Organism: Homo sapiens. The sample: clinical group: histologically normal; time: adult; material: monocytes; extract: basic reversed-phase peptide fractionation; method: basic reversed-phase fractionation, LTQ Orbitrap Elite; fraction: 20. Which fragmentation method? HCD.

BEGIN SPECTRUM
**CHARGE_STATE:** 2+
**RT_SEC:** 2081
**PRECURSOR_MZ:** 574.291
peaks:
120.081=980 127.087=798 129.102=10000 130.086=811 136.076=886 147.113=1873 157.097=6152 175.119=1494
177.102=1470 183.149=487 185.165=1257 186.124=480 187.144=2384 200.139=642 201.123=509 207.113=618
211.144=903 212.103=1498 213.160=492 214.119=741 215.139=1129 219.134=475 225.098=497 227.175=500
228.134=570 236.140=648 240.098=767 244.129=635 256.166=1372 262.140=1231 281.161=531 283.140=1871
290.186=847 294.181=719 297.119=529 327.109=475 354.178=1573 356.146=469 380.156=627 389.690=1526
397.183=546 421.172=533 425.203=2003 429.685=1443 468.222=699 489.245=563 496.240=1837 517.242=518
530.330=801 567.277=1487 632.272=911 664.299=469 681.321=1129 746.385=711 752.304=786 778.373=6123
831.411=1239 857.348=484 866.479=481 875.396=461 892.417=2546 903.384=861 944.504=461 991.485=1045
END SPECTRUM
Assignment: [Carbamyl]-IVNPNAAYDK, firm, 99%
Modified residues: carbamylation on the N-terminus
Explained intensity: 63%
Organism: Homo sapiens
Annotation: 129.102 -> a1, 130.086 -> y1-NH3, 136.076 -> imm(Y), 147.113 -> y1, 157.097 -> b1, 186.124 -> internal-VN-CO, 212.103 -> internal-NP, 214.119 -> internal-VN, 244.129 -> y2-H2O, 256.166 -> b2, 262.140 -> y2, 283.140 -> internal-PNA, 354.178 -> internal-PNAA, 389.690 -> y7++, 397.183 -> internal-NPNA, 421.172 -> internal-AAYD, 425.203 -> y3, 496.240 -> y4, 517.242 -> internal-PNAAY, 567.277 -> y5, 632.272 -> internal-PNAAYD, 664.299 -> y6-NH3, 681.321 -> y6, 778.373 -> y7, 875.396 -> y8-NH3, 892.417 -> y8, 991.485 -> y9